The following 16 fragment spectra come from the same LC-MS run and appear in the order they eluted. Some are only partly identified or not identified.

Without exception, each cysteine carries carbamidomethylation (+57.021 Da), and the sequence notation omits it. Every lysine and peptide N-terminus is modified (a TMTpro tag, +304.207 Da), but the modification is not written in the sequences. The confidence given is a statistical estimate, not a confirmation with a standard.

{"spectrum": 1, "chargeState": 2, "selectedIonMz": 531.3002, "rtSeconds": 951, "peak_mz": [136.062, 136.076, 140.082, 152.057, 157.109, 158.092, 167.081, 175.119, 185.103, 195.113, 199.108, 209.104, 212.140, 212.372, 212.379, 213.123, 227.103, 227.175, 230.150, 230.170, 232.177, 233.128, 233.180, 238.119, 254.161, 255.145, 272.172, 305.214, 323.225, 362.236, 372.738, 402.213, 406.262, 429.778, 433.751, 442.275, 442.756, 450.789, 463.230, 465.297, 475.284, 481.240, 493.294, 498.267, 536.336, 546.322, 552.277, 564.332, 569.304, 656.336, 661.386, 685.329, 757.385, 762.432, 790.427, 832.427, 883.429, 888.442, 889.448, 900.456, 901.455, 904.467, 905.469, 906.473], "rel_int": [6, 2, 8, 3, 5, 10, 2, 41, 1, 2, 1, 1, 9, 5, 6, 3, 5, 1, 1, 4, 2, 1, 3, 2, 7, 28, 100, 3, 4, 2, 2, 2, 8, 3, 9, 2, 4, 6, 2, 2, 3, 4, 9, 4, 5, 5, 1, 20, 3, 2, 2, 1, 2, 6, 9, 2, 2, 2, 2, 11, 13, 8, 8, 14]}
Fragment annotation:
157.109,y1-H2O
158.092,y1-NH3
175.119,y1
199.108,internal PE-CO
227.103,internal PE
254.161,y2-H2O
255.145,y2-NH3
272.172,y2
305.214,tag ion
406.262,b1
465.297,a2
475.284,b2-H2O
481.240,y4-NH3
493.294,b2
498.267,y4
536.336,a3
546.322,b3-H2O
552.277,y5-NH3
564.332,b3
569.304,y5
656.336,y6
661.386,b4
762.432,a5
790.427,b5
Leading candidate: TSAPEPR - 85%
Molecular formula: C39[13C]7H77N11[15N]2O15
Calculated mass: 1060.5838 Da
Mass error: +2.0 ppm
Matched intensity: 63%
Bond coverage: 6 of 6
Species: Mus musculus

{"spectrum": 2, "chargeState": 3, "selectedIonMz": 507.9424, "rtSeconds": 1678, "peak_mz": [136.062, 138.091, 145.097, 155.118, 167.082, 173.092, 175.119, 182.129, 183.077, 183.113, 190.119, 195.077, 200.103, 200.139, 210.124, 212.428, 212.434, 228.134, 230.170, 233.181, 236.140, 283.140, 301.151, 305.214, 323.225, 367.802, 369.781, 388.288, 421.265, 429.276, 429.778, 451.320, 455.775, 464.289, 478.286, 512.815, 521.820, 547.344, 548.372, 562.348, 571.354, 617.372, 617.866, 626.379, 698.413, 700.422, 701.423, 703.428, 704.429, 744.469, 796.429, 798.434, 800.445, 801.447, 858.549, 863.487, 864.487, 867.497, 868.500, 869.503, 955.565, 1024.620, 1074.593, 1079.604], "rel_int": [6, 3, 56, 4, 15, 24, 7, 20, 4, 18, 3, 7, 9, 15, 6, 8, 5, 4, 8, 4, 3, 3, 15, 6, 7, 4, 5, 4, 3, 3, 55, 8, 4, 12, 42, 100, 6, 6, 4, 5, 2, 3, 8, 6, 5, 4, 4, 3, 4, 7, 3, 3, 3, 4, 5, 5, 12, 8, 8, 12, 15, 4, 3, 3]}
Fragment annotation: none
Leading candidate: no confident match

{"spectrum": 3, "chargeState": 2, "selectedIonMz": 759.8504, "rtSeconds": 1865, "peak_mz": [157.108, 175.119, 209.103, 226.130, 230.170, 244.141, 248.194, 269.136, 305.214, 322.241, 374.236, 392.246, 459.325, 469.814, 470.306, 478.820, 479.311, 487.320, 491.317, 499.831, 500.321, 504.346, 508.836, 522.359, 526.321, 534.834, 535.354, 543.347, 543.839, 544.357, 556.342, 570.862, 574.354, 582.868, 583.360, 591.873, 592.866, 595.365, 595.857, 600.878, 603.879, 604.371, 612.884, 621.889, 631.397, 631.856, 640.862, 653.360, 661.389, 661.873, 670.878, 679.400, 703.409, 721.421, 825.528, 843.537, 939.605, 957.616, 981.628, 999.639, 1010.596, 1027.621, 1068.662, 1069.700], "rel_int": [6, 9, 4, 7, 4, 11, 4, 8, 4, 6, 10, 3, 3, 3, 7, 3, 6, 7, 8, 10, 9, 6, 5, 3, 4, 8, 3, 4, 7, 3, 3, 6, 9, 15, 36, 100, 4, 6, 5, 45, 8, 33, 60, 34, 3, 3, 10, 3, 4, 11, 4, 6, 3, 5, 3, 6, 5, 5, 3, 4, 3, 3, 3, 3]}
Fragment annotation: none
Leading candidate: no confident match

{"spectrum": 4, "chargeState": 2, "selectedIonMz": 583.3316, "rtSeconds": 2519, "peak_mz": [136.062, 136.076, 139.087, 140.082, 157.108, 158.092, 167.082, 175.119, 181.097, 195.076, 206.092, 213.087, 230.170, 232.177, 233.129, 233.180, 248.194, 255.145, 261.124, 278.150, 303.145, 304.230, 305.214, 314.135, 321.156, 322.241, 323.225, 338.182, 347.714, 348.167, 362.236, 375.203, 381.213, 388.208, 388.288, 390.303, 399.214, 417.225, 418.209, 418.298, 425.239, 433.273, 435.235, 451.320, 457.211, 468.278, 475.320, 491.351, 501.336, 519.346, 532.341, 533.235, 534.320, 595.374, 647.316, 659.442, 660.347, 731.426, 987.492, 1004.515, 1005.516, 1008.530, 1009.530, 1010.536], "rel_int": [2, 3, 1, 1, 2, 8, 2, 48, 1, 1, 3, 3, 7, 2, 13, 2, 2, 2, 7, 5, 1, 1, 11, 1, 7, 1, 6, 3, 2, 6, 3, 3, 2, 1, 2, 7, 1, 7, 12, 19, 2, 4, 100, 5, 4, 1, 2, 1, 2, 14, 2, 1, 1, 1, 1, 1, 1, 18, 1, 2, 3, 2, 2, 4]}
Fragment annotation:
136.076,imm. Y
157.108,y1-H2O
158.092,y1-NH3
175.119,y1
213.087,internal PD
233.129,internal PY-CO
261.124,internal PY
305.214,tag ion
314.135,internal TPD
321.156,y2-NH3
338.182,y2
390.303,a1
417.225,y3-H2O
418.209,y3-NH3
418.298,b1
435.235,y3
491.351,a2
501.336,b2-H2O
519.346,b2
533.235,y4-NH3
647.316,y5
731.426,b4
Leading candidate: LTPDPYR - 70%

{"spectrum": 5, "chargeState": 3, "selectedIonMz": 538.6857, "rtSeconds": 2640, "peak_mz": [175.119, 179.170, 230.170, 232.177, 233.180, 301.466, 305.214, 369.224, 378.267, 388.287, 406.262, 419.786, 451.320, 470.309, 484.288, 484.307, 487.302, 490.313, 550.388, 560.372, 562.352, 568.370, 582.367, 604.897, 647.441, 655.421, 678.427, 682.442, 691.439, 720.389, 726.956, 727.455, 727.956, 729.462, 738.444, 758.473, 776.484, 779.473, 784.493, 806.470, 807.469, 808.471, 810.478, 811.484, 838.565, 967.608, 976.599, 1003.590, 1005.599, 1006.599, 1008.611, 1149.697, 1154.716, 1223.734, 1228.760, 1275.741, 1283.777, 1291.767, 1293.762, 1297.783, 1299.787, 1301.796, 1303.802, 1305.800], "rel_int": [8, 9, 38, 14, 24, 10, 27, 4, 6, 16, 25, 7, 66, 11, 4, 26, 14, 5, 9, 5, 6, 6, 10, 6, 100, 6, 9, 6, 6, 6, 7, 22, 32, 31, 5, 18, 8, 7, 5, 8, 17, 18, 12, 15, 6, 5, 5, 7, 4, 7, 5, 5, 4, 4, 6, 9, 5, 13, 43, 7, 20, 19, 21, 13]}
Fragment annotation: none
Leading candidate: unassigned

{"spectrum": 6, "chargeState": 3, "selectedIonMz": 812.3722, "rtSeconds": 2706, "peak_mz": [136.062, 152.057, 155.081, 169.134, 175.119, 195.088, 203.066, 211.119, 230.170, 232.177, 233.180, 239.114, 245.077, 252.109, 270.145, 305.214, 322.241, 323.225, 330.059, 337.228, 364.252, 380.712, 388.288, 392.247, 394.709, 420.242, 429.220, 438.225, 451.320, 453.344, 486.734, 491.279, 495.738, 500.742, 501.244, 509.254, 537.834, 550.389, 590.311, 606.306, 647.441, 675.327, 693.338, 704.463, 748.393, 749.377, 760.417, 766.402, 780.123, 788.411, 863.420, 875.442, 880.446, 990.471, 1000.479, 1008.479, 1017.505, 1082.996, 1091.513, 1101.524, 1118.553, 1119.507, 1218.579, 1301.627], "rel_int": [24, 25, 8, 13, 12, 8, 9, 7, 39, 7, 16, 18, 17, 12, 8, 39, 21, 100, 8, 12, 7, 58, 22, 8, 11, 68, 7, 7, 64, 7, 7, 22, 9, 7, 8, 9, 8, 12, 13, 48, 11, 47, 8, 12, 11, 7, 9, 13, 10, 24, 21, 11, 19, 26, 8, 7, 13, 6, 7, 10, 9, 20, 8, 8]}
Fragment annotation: none
Leading candidate: unassigned

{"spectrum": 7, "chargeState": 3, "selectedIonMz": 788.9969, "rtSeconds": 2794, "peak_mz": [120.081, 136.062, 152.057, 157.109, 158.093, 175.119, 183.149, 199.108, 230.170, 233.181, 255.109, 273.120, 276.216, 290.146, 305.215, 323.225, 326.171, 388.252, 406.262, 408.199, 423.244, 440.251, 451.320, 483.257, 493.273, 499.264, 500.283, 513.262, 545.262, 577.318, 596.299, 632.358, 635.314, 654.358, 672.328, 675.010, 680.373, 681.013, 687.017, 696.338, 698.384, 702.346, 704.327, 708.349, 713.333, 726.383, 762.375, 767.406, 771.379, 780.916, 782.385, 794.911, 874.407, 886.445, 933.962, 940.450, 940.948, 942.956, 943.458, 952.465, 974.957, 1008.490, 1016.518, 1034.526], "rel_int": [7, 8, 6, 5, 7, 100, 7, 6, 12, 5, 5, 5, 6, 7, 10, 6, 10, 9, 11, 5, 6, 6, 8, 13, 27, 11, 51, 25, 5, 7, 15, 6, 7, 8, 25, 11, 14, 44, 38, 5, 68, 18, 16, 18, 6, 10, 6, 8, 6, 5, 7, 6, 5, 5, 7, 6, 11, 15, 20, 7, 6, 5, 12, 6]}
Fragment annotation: none
Leading candidate: none found

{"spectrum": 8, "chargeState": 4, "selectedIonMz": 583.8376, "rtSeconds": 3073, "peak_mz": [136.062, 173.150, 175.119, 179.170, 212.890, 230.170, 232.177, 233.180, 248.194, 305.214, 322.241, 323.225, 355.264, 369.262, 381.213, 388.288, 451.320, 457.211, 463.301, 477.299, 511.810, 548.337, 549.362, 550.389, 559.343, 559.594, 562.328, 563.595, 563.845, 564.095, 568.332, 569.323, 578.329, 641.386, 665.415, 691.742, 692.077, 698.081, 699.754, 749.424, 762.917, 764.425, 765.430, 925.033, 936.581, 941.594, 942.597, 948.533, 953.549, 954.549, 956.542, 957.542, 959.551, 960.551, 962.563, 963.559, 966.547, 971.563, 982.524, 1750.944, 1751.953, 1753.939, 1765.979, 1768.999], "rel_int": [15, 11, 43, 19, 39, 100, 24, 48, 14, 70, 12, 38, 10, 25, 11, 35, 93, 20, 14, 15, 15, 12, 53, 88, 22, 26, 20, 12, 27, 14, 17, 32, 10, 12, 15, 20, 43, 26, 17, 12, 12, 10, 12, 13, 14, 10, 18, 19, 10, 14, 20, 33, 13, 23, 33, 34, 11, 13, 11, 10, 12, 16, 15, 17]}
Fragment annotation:
305.214,tag ion
369.262,b1²⁺
451.320,y1
477.299,b3²⁺
511.810,b4-H3PO4²⁺
549.362,y4²⁺
550.389,y2
559.343,prec-H3PO4⁴⁺
559.594,prec-H3PO4⁴⁺ 13C
569.323,b5-H3PO4²⁺
641.386,y6-H3PO4²⁺
665.415,y3
749.424,y8-H3PO4²⁺
Leading candidate: KSES[+79.9663]DKDVK - 99%
Molecular formula: C74[13C]28H175N16[15N]8O33P
Calculated mass: 2331.3193 Da
Mass error: +0.8 ppm
Matched intensity: 31%
Bond coverage: 6 of 8
Species: Mus musculus

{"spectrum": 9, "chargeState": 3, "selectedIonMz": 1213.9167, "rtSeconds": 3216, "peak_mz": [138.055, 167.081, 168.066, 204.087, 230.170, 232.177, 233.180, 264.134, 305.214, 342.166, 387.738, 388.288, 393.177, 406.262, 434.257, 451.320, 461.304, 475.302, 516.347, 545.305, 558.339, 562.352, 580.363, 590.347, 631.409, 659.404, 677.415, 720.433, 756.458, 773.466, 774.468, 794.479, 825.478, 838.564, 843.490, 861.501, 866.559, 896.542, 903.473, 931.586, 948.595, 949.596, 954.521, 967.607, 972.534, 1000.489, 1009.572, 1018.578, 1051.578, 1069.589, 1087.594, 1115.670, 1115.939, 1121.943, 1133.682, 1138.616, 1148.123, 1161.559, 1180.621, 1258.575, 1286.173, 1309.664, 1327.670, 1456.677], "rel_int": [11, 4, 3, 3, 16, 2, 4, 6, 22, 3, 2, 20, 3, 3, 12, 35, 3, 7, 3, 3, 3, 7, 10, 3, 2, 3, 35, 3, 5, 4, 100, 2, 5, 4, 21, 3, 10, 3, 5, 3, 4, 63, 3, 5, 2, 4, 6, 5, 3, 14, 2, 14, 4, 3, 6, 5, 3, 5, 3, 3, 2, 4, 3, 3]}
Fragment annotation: none
Leading candidate: none found

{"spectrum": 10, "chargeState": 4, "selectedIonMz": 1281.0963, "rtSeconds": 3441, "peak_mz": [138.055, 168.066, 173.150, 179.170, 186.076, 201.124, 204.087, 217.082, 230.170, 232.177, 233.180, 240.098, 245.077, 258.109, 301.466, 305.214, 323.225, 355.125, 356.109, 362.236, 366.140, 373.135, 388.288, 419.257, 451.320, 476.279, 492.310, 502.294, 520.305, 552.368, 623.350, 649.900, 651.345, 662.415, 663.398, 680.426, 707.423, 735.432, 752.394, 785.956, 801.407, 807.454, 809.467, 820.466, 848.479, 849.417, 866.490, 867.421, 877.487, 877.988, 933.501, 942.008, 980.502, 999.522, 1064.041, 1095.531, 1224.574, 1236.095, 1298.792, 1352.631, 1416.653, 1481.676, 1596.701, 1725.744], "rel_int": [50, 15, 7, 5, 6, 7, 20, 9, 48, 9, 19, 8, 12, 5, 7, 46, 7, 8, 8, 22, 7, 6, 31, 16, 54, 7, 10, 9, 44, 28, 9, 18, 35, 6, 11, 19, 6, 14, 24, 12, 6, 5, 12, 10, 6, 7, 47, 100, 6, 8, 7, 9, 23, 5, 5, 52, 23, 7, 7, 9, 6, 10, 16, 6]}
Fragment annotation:
305.214,tag ion
355.125,internal DEQ-H2O
362.236,b1
373.135,internal DEQ
419.257,b2
451.320,y1
492.310,a3
502.294,b3-H2O
520.305,b3
552.368,y2
649.900,y6²⁺
662.415,y3-H2O
663.398,y3-NH3
680.426,y3
735.432,y8²⁺
785.956,y9²⁺
809.467,y4
820.466,y10-H3PO4²⁺
848.479,y5-H2O
866.490,y5
877.487,y11-H3PO4²⁺
877.988,y11-H3PO4²⁺ 13C
942.008,y12-H3PO4²⁺
999.522,y13-H3PO4²⁺
1064.041,y14-H3PO4²⁺
1298.792,y6
Leading candidate: GGTM[+15.9949]TDLDEQDDESM[+15.9949]ETTGKDEDENS[+79.9663]TGNKGEQTK - 85%; or GGTM[+15.9949]TDLDEQDDESM[+15.9949]ETTGKDEDENST[+79.9663]GNKGEQTK - 5%
The fragments leave the site open.
Molecular formula: C178[13C]28H335N46[15N]8O89PS2
Calculated mass: 5120.3229 Da
Mass error: +6.5 ppm
Matched intensity: 41%
Bond coverage: 11 of 34
Species: Mus musculus

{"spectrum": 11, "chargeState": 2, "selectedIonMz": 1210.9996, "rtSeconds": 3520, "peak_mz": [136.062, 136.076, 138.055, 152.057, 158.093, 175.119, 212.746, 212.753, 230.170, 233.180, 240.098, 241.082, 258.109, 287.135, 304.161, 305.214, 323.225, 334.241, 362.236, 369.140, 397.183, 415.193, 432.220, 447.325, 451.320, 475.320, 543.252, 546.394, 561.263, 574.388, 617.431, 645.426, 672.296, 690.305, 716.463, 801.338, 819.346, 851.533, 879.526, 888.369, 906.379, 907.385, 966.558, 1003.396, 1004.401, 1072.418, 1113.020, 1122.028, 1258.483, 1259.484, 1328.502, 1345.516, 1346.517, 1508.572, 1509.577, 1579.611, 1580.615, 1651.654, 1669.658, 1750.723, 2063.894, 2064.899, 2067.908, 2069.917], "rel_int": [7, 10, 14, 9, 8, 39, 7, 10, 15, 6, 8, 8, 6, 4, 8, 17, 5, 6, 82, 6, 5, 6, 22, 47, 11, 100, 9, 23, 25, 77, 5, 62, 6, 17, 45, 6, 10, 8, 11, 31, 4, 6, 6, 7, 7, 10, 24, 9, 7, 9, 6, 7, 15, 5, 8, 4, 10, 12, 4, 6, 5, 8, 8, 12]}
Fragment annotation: none
Leading candidate: no confident match

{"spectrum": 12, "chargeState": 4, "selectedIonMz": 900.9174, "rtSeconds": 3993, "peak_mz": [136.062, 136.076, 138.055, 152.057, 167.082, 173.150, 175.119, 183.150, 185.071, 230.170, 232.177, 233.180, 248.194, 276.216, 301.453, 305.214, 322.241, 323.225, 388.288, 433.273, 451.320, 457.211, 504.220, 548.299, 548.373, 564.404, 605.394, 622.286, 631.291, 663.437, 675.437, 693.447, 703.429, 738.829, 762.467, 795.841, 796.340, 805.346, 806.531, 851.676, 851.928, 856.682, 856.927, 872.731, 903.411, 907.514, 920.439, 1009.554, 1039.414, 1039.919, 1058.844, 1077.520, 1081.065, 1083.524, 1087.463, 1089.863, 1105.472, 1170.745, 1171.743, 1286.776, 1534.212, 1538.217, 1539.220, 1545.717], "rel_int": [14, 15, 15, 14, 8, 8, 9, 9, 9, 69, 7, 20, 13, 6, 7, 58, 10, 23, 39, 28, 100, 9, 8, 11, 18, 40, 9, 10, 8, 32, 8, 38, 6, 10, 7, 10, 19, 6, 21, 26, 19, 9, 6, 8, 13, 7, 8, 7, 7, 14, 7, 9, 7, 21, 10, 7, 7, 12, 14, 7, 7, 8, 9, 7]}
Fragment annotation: none
Leading candidate: no peptide assigned

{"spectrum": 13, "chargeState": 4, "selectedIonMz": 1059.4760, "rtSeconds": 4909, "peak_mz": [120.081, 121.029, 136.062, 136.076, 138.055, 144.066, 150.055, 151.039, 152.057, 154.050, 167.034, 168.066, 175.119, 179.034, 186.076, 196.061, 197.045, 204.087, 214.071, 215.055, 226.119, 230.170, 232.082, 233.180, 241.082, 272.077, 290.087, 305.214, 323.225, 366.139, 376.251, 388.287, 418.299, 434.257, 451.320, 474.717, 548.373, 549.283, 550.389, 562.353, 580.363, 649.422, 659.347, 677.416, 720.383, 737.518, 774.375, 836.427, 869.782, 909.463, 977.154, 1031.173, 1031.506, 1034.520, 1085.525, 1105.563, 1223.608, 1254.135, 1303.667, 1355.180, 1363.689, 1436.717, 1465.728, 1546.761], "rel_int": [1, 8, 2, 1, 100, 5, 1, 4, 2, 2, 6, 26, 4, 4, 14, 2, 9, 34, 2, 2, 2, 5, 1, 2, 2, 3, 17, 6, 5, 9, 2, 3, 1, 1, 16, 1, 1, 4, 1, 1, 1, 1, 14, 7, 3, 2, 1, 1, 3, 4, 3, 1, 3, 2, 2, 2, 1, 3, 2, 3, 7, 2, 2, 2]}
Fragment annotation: none
Leading candidate: unassigned

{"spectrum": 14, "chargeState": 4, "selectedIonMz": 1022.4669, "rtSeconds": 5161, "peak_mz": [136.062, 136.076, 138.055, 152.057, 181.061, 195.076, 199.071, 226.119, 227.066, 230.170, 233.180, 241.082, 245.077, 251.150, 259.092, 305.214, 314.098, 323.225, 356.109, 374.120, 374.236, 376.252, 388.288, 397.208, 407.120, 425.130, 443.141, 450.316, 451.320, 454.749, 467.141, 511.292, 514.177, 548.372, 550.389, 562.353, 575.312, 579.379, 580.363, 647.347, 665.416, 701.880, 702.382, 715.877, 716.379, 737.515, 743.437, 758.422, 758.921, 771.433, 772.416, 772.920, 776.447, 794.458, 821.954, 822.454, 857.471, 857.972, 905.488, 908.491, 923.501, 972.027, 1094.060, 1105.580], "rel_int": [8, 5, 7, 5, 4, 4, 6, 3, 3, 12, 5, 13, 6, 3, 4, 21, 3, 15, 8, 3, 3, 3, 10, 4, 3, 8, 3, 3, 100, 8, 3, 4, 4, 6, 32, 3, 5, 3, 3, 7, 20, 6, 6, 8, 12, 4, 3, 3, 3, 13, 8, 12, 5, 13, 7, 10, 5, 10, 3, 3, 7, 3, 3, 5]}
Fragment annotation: none
Leading candidate: unidentified

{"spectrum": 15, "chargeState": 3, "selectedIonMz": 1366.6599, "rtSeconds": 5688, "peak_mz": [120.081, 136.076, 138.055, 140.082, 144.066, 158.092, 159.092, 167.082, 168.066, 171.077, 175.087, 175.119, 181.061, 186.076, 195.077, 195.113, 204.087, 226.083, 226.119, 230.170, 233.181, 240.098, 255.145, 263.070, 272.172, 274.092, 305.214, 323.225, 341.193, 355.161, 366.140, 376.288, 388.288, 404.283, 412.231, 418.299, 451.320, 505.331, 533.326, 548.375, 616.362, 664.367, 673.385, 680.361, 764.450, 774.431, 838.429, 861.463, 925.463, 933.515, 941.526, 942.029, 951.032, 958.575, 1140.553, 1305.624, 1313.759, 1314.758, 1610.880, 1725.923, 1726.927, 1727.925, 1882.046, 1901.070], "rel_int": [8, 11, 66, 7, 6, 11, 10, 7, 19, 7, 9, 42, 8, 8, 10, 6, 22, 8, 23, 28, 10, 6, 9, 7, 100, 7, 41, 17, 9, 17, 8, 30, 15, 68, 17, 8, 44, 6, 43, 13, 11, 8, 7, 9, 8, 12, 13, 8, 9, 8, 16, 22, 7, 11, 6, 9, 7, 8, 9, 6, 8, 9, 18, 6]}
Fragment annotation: none
Leading candidate: unknown

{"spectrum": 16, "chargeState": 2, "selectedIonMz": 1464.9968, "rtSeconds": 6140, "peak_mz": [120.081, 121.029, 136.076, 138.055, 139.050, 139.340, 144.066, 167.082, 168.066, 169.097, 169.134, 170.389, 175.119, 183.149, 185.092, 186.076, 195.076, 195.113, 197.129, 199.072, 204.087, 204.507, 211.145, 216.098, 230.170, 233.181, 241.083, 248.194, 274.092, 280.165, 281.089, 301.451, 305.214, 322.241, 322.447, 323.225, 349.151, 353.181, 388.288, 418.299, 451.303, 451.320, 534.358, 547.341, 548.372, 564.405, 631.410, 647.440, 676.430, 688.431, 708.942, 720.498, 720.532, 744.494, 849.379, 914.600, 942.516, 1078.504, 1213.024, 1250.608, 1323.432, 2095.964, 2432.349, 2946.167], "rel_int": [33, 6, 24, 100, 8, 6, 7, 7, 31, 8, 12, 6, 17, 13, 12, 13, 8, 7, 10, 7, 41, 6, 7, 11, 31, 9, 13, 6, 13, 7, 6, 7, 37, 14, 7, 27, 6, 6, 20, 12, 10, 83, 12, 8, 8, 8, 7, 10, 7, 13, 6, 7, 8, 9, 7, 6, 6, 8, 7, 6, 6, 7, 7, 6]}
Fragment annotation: none
Leading candidate: no confident match

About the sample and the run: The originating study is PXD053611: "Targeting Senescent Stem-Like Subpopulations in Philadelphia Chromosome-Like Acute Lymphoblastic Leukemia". Species of origin: Mus musculus. Experimental condition: run type: fraction series; material: leukemia cells from xenograft; health: CRLF2-rearranged Ph-like B-cell acute lymphoblastic leukemia; treatment: ruxolitinib in vivo; extract: TiO2 phosphopeptide enrichment; mixed channels: ruxolitinib 0, 3, 7, 28, 56 days in two xenograft models; fraction: 15. Protease used: trypsin. Fragmentation by HCD; spectra measured on Q Exactive HF.